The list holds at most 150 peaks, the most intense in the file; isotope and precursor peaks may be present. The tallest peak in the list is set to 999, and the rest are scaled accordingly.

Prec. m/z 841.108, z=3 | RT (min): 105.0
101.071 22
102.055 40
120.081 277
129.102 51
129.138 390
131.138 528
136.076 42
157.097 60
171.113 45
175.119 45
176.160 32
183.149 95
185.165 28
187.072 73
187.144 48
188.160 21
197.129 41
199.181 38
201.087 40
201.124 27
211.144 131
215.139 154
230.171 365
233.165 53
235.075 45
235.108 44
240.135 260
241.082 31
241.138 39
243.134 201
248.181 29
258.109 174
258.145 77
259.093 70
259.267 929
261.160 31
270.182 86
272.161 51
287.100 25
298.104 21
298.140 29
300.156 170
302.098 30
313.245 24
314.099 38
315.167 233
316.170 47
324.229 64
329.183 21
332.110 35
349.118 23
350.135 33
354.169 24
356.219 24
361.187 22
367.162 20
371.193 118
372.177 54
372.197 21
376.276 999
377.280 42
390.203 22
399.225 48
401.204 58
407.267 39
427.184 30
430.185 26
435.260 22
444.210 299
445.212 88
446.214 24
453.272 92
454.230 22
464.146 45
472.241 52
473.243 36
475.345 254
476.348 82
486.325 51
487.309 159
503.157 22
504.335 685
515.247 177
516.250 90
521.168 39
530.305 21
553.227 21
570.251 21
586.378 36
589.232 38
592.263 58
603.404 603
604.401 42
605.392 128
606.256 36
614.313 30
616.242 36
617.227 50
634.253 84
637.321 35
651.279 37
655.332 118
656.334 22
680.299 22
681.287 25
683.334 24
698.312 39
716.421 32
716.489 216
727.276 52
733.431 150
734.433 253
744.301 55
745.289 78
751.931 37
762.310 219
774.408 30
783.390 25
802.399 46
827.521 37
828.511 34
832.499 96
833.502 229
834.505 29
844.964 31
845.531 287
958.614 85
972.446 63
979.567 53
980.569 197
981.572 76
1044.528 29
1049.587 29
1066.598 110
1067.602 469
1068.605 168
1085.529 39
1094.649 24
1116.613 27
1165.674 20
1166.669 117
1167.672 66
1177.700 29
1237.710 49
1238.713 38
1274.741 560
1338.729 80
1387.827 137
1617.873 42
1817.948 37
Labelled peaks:
376.276: y(1) +K(+229.16)
504.335: y(2) +Q
603.404: y(3) +V
716.489: y(4) +I
845.531: y(5) +E
958.614: y(6) +I
235.075: b(2) +M(+15.99)S
349.118: b(3) +N
464.146: b(4) +D
521.168: b(5) +G
634.253: b(6) +L
762.310: b(7) +Q
972.446: b(9) +PL
1085.529: b(10) +I
486.325: y(2)-H2O
487.309: y(2)-NH3
586.378: y(3)-NH3
827.521: y(5)-H2O
828.511: y(5)-NH3
503.157: b(5)-H2O
570.251: b(6)-CH4SO
616.242: b(6)-H2O
617.227: b(6)-NH3
698.312: b(7)-CH4SO
744.301: b(7)-H2O
745.289: b(7)-NH3
606.256: a(6)
287.100: internal NDG
314.099: internal ESD-H2O
324.229: internal PLI
332.110: internal ESD
350.135: internal SDF
356.219: internal LIE
390.203: internal FIE
453.272: internal PLIE
655.332: internal PLIESD
101.071: imm. Q
102.055: imm. E
120.081: imm. F
230.171: whole tag
129.138: tag reporter
131.138: tag reporter
377.280: y(1) M+1
656.334: internal PLIESD M+1
Possible identities:
- M(+15.99)SNDGLQPLIESDFIEIVQK(+229.16) | near certain
Modified residues: oxidation on M1 and a TMT 6/10/11-plex tag on K20
Formula: C108[13C]4H182N25[15N]O37S
Share of listed intensity explained: 41%
Bonds covered: 14 of 19
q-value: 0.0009
Neutral mass: 2520.302 Da
Stretches of unproven order: M1-S2, P8-L9, E11-F14

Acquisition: The analysed material came from Bacillus subtilis PY79. Sample details: strain: PY79; material: mature spores; extract: high pH reversed-phase peptide fraction; fraction: 2. Protein cleavage by trypsin. Note that the instrument was Orbitrap Fusion.